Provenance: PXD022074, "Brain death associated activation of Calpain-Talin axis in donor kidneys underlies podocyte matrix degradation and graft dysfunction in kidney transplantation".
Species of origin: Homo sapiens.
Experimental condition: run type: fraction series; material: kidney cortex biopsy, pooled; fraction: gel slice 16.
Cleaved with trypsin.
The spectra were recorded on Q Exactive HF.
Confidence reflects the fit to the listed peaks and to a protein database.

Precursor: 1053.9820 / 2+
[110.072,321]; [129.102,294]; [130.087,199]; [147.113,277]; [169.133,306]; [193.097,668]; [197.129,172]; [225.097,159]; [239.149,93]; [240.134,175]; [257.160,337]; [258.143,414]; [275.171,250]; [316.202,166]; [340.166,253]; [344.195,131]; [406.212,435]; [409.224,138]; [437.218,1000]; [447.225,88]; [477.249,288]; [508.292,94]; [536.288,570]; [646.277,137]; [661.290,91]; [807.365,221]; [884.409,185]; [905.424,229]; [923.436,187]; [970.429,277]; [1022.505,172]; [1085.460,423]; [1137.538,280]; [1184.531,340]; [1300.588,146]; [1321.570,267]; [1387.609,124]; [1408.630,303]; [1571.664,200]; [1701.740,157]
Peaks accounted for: nothing assigned
Candidate sequences: none found
Neutral mass: 2105.949 Da